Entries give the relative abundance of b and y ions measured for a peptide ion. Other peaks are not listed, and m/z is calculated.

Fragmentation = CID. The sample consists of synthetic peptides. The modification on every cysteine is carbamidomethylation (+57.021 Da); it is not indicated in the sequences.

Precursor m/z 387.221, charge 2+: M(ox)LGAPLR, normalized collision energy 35
[175.119, 8] (y(1)),[257.161, 1] (y(5)²⁺),[261.127, 32] (b(2)),[288.203, 2] (y(2)),[313.703, 1] (y(6)²⁺),[318.148, 14] (b(3)),[389.185, 1] (b(4)),[456.293, 11] (y(4))
[486.238, 1] (b(5)),[513.314, 100] (y(5)),[599.322, 2] (b(6)),[626.398, 4] (y(6))

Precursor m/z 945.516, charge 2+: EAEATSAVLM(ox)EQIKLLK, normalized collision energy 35
[330.130, 3] (b(3)),[373.281, 18] (y(3)),[401.167, 4] (b(4)),[501.376, 25] (y(4)),[502.214, 10] (b(5)),[566.344, 4] (y(9)²⁺),[589.246, 5] (b(6)),[614.460, 14] (y(5))
[651.397, 6] (y(11)²⁺),[660.284, 11] (b(7)),[694.913, 18] (y(12)²⁺),[742.519, 30] (y(6)),[745.437, 22] (y(13)²⁺),[759.352, 50] (b(8)),[759.379, 50] (b(14)²⁺),[780.955, 39] (y(14)²⁺)
[815.921, 15] (b(15)²⁺),[845.476, 29] (y(15)²⁺),[871.561, 31] (y(7)),[872.436, 54] (b(9)),[872.464, 54] (b(16)²⁺),[880.995, 27] (y(16)²⁺),[1018.597, 56] (y(8)),[1019.471, 24] (b(10))
[1131.681, 100] (y(9)),[1148.514, 7] (b(11)),[1230.749, 56] (y(10)),[1276.573, 10] (b(12)),[1301.786, 33] (y(11)),[1388.818, 34] (y(12)),[1389.657, 61] (b(13)),[1489.866, 14] (y(13))
[1517.752, 7] (b(14)),[1560.903, 3] (y(14)),[1630.836, 20] (b(15)),[1689.946, 1] (y(15)),[1743.920, 16] (b(16))

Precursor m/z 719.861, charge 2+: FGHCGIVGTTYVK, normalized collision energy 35
[246.181, 1] (y(2)),[342.156, 11] (b(3)),[384.219, 1] (y(7)²⁺),[386.184, 1] (b(7)²⁺),[409.245, 3] (y(3)),[469.271, 1] (y(9)²⁺),[502.187, 10] (b(4)),[510.292, 5] (y(4))
[549.287, 2] (y(10)²⁺),[559.208, 5] (b(5)),[597.274, 1] (b(11)²⁺),[611.340, 4] (y(5)),[617.816, 100] (y(11)²⁺),[646.327, 11] (y(12)²⁺),[646.808, 11] (b(12)²⁺),[668.361, 29] (y(6))
[672.292, 23] (b(6)),[767.430, 28] (y(7)),[771.361, 22] (b(7)),[828.382, 3] (b(8)),[880.514, 7] (y(8)),[929.430, 3] (b(9)),[937.535, 35] (y(9)),[1030.477, 4] (b(10))
[1097.566, 39] (y(10)),[1193.541, 4] (b(11)),[1234.625, 1] (y(11)),[1292.609, 10] (b(12))

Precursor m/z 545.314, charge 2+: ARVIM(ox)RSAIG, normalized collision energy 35
[189.123, 11] (y(2)),[228.146, 20] (b(2)),[252.150, 1] (y(5)²⁺),[260.160, 1] (y(3)),[327.214, 10] (b(3)),[372.221, 33] (b(6)²⁺),[382.210, 2] (y(7)²⁺),[415.737, 19] (b(7)²⁺)
[431.744, 2] (y(8)²⁺),[440.298, 14] (b(4)),[451.255, 28] (b(8)²⁺),[503.294, 14] (y(5)),[507.797, 100] (b(9)²⁺),[509.795, 15] (y(9)²⁺),[587.333, 11] (b(5)),[650.329, 9] (y(6))
[743.435, 1] (b(6)),[763.413, 19] (y(7)),[830.466, 2] (b(7)),[862.482, 35] (y(8)),[901.504, 1] (b(8))

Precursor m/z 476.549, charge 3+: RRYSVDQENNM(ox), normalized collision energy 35
[157.108, 1] (b(2)²⁺),[166.053, 22] (y(1)),[238.640, 1] (b(3)²⁺),[280.096, 18] (y(2)),[282.156, 1] (b(4)²⁺),[313.210, 1] (b(2)),[331.690, 6] (b(5)²⁺),[389.204, 33] (b(6)²⁺)
[394.139, 6] (y(3)),[453.233, 34] (b(7)²⁺),[517.754, 88] (b(8)²⁺),[523.182, 1] (y(4)),[563.305, 1] (b(4)),[574.776, 100] (b(9)²⁺),[636.270, 1] (y(10)²⁺),[651.240, 2] (y(5))
[662.373, 1] (b(5)),[766.267, 1] (y(6)),[777.400, 3] (b(6)),[865.336, 1] (y(7)),[905.459, 1] (b(7)),[952.368, 1] (y(8)),[1115.431, 1] (y(9))

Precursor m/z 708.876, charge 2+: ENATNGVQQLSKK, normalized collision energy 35
[244.093, 5] (b(2)),[275.208, 20] (y(2)),[315.130, 11] (b(3)),[362.240, 43] (y(3)),[366.224, 2] (y(6)²⁺),[416.178, 10] (b(4)),[444.269, 9] (y(8)²⁺),[475.324, 43] (y(4))
[501.291, 21] (y(9)²⁺),[530.221, 22] (b(5)),[551.814, 66] (y(10)²⁺),[587.242, 94] (b(6)),[587.333, 94] (y(11)²⁺),[603.382, 37] (y(5)),[644.354, 100] (y(12)²⁺),[686.310, 51] (b(7))
[731.441, 53] (y(6)),[814.369, 12] (b(8)),[830.509, 11] (y(7)),[887.531, 94] (y(8)),[942.428, 10] (b(9)),[1001.574, 68] (y(9)),[1055.512, 17] (b(10)),[1102.621, 32] (y(10))
[1142.544, 12] (b(11)),[1173.659, 11] (y(11)),[1270.639, 20] (b(12))